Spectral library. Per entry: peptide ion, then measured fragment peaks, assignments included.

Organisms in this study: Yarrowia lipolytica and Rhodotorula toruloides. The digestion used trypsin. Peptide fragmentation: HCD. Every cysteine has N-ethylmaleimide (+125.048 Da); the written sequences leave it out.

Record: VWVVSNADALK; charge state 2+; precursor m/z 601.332
120.080 96
127.086 278
130.065 27
132.080 38
136.075 51
147.112 35 y1
159.091 67 imm(W)
171.148 22
175.118 27
178.322 74
183.112 17
187.086 153
233.164 169
241.134 20
258.160 394 a2
261.160 39
268.166 22
286.155 788 b2
299.141 20
331.234 49 y3
381.175 20
382.174 22
385.223 213 b3
388.150 20
399.186 32
400.191 52
446.259 42 y4
487.255 29
495.265 20
513.274 44
516.256 20
517.298 27 y5
543.286 41 y10-NH3^2
544.232 18
551.797 23 y10^2
552.300 29 y10^2 M+1
566.299 23
572.259 24
580.268 25
584.314 35
591.787 76
631.342 64 y6
640.285 24
671.333 25
681.347 30
709.311 20
710.318 46
718.372 368 y7
718.517 17
747.389 28
748.383 34
780.419 19
794.332 23
817.441 697 y8
817.617 31
824.338 37
825.344 67
898.500 24 y9-H2O
916.509 999 y9
939.370 112
940.370 330
943.479 23
1087.440 208
1102.585 47 y10
Assignment confidence: confident

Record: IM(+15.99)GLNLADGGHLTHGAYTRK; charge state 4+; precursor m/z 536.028
110.071 63 imm(H)
129.102 98 y1-H2O
143.118 118
147.113 70 y1
175.119 48
178.312 55
180.102 341
197.129 62 b2-CH4SO
261.127 88 b2
285.156 118 int GLN
318.149 79 b3
329.684 52
348.198 48 y6^2
416.726 56 y7^2
433.231 121 y12^3
436.236 109
461.718 62
471.574 102 y13^3
491.760 53
495.255 98 y14^3
505.235 55
514.230 51
515.779 46
518.245 59
519.257 57
520.032 150 prec-CH4SO^4
520.284 62 prec-CH4SO^4 M+1
527.252 86
527.766 81
531.529 51 prec-H2O^4
532.948 52 y15^3
545.278 276 b5
560.318 61
567.325 46 y4
570.963 108 y16^3
585.296 67
592.320 62 y10^2
621.990 62
627.665 193 y18^3
630.356 56
642.814 60
649.344 373 y12^2
655.343 68
658.363 211 b6
670.999 57
675.342 87
676.677 201 y19^3
678.331 55
695.386 154 y6
697.854 72 y13-H2O^2
706.859 999 y13^2
715.375 56
733.375 70 y14-H2O^2
742.377 696 y14^2
756.314 50
798.920 253 y15^2
832.447 67 y7
855.941 253 y16^2
871.409 87
900.404 49
924.406 60
933.496 84 y8
942.424 58
1046.570 53 y9
Assignment confidence: confident